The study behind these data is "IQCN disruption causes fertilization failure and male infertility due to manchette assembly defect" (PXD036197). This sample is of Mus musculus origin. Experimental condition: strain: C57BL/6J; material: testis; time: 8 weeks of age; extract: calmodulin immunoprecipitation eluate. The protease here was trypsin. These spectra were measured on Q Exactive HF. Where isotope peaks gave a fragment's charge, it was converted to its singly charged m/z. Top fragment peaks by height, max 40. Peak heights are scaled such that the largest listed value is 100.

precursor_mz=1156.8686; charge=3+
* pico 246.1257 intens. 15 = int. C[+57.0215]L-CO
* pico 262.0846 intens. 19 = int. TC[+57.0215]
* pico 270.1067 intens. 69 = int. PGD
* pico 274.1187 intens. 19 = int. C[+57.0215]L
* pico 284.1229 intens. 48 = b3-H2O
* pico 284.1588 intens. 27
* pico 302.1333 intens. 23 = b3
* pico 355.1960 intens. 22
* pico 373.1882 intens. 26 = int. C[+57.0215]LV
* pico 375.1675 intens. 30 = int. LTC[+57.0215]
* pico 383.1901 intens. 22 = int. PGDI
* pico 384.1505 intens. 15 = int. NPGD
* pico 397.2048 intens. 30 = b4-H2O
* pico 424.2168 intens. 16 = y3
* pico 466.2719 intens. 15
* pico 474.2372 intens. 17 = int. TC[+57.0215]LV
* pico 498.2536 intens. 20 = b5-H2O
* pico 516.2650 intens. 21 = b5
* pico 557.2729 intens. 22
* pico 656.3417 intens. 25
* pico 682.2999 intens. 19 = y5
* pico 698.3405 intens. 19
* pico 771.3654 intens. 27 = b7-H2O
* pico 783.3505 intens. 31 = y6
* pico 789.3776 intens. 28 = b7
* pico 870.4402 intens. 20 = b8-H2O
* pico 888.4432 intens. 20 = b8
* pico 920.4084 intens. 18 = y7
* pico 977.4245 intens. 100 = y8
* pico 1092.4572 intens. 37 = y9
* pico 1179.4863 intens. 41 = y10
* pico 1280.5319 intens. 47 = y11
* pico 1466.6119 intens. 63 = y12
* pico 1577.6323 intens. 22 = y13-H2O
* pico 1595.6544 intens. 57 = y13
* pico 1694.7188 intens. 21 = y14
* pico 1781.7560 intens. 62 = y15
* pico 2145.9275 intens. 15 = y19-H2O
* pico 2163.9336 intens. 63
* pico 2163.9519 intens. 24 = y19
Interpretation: DVSLTC[+57.0215]LVVGFNPGDISVEWTSN[+0.9840]GHTEENYK
Reliability: very high
Modifications: carbamidomethylation on C6 and deamidation on N23 | Chemical formula: C151H226N38O54S | Monoisotopic mass: 3467.5827 Da | Error: +0.4 ppm | Intensity explained: 84% | Bond coverage: 17 of 30 | Precursor neutral mass: 3467.584 Da | Order taken from the database: D1-S3, L4-T5, C6-L7, V9-N12, P13-I16, N29-K31